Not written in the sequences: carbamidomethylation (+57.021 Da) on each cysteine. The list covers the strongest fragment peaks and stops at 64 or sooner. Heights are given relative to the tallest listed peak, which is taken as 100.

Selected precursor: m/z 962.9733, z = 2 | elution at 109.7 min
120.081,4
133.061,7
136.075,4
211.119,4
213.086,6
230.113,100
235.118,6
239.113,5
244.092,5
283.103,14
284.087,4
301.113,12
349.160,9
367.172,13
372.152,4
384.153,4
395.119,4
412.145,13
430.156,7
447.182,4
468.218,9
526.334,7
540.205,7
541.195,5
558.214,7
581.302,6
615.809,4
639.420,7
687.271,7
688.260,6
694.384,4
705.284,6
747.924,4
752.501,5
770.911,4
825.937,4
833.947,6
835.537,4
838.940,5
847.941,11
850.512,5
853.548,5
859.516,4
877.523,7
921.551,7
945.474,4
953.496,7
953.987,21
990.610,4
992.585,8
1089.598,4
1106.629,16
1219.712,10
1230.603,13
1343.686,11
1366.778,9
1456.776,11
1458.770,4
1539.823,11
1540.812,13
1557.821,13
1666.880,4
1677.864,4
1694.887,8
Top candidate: GENLGTGPTDLIGLTICGH [15%]; or M(ox)IRNGRGAAGGAEQPGPGGR [10%]
Another sequence also explains some of the peaks.
Observed mass: 1923.932 Da
Explained peaks (top candidate): b3-H2O = 283.10, b3-NH3 = 284.09, b3 = 301.11, p-H2O^2 = 953.99

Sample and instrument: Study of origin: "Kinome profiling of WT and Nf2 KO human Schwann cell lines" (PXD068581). Derived from Homo sapiens. Conditions of this sample: strain: hTERT ipn02.3 2lambda Schwann cell line; material: cultured Schwann cells; genotype: NF2 knockout; clone: NF2 knockout clone 3; medium: DMEM with 10% fetal bovine serum; extract: multiplexed kinase inhibitor bead (MIB) enrichment. Enzymatic digestion was performed using trypsin. Acquired on Q Exactive HF with HCD.